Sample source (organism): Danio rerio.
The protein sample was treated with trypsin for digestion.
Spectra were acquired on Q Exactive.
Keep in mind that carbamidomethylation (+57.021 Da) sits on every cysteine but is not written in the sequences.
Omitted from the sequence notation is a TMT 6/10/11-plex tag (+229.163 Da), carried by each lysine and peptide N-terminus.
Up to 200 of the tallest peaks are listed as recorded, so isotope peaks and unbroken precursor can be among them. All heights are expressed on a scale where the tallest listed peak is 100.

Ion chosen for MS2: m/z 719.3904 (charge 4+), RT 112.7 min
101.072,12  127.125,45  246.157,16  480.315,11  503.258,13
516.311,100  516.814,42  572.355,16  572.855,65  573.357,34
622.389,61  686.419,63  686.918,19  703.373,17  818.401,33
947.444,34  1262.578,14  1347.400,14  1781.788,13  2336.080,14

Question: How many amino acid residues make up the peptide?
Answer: 21 amino acid residues.

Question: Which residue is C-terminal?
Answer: R = arginine.

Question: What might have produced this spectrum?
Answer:
1. KLESDLVQIQSEVEDTVQEAR (prob. 99%)

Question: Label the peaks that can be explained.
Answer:
- 246.157: y2
- 503.258: y4
- 703.373: y6
- 818.401: y7
- 947.444: y8
- 1262.578: y11
- 516.311: b5++
- 572.855: b6++
- 622.389: b7++
- 686.419: b8++
- 101.072: imm Q
- 127.125: tag reporter
- 516.814: b5++ isotope
- 573.357: b6++ isotope
- 686.918: b8++ isotope

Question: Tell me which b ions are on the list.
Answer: b5, b6, b7 and b8.

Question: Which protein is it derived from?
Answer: Myosin heavy chain, fast skeletal muscle (myha, F1R6C7), residues 1729 to 1749.

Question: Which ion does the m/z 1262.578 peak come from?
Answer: Assignment for m/z 1262.578: y11, i.e. the last 11 residues (SEVEDTVQEAR), charge 1+.